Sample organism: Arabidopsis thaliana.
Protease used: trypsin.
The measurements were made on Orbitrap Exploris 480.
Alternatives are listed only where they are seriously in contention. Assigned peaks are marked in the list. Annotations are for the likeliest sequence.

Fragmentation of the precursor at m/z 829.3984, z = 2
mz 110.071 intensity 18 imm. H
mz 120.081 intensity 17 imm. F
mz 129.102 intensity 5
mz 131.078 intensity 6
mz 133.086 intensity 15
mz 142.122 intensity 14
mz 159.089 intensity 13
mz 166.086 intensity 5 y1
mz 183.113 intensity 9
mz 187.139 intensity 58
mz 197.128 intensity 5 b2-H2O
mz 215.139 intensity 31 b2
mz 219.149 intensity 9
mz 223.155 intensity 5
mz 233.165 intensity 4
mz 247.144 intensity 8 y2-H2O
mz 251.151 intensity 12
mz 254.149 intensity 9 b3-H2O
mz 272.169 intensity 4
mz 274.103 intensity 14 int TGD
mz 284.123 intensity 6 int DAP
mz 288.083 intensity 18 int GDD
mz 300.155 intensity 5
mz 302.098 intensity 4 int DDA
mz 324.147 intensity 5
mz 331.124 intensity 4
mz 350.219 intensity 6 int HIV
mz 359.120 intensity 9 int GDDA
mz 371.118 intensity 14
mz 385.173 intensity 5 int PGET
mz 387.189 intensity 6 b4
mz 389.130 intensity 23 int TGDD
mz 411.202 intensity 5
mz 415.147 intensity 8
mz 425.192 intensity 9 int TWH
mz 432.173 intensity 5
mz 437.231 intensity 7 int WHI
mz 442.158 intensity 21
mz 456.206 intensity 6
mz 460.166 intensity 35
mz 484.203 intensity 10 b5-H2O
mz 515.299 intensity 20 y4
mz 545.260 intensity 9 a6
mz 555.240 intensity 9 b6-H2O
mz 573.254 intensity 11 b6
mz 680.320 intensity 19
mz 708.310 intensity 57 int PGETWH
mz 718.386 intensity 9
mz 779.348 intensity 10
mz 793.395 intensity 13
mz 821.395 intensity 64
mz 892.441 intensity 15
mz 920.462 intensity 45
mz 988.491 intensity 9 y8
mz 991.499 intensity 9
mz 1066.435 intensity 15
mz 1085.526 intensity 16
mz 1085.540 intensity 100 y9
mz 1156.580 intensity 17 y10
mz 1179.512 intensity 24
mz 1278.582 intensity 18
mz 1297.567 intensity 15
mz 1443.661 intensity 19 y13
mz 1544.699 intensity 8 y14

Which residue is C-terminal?
Residue: phenylalanine (F).

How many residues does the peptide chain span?
Residues: 15.

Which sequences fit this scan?
- ITGDDAPGETWHIVF	99%

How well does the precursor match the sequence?
By calculation the m/z is 829.3965, which means an error of +2.3 ppm.

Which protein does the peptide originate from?
Ferredoxin--NADP reductase, leaf isozyme 1, chloroplastic (LFNR1, Q9FKW6), residues 94 to 108; the same sequence is also encoded elsewhere (other genes: 2).

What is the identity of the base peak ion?
m/z 1085.540 is assigned as y9, that is, the last 9 residues (PGETWHIVF), charge 1+.

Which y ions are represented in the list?
y1, y4, y8, y9, y10, y13 and y14.